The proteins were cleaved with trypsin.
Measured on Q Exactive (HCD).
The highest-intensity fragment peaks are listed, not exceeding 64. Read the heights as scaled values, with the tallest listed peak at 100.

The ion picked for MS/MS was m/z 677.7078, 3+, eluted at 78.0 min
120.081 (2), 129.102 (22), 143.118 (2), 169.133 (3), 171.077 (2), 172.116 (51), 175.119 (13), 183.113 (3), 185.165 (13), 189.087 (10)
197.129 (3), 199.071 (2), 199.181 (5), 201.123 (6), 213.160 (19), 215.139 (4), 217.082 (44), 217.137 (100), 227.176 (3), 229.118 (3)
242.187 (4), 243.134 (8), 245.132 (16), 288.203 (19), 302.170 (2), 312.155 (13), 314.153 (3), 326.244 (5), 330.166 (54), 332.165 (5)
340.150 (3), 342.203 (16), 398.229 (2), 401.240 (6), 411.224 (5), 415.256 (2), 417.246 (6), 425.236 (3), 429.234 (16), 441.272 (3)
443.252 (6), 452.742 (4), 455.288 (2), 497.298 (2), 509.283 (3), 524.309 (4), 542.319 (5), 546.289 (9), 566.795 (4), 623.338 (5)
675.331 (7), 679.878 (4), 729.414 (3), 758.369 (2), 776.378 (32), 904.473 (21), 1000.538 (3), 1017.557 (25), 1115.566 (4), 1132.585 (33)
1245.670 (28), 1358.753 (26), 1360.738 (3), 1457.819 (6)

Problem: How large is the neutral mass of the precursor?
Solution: Applying (m/z − 1.00728) × 3 yields 2030.102 Da.

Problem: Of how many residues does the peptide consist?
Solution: Its length is 17 residues.

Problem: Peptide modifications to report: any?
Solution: Nope.

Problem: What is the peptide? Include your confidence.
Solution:
* MLSELVLLDLKTEEELR	99%

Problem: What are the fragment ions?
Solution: [(175.119, "y1"), (183.113, "internal LS-H2O"), (185.165, "internal LV-CO"), (189.087, "internal SE-CO"), (199.071, "internal SE-H2O"), (199.181, "internal LL-CO"), (201.123, "internal LS"), (213.160, "internal LV"), (215.139, "internal EL-CO"), (217.082, "internal SE"), (217.137, "a2"), (227.176, "internal LL"), (229.118, "internal LD"), (242.187, "internal LK"), (243.134, "internal EL"), (245.132, "b2"), (288.203, "y2"), (312.155, "internal LSE-H2O"), (314.153, "b3-H2O"), (326.244, "internal LVL"), (330.166, "internal LSE"), (332.165, "b3"), (342.203, "internal ELV"), (417.246, "y3"), (429.234, "internal SELV"), (441.272, "internal VLLD"), (443.252, "internal LSEL"), (452.742, "y7 2+"), (455.288, "internal ELVL"), (509.283, "y8 2+"), (546.289, "y4"), (566.795, "y9 2+"), (623.338, "y10 2+"), (675.331, "y5"), (679.878, "y11 2+"), (729.414, "y12 2+"), (758.369, "y6-H2O"), (776.378, "y6"), (904.473, "y7"), (1000.538, "y8-NH3"), (1017.557, "y8"), (1115.566, "y9-NH3"), (1132.585, "y9"), (1245.670, "y10"), (1358.753, "y11"), (1457.819, "y12")]

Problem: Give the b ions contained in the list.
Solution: b2 and b3.

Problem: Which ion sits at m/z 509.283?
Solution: That's y8 2+ at m/z 509.283, in other words the last 8 residues (LKTEEELR), charge 2+.

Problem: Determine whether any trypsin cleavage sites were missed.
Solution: 1 left uncut: after K11.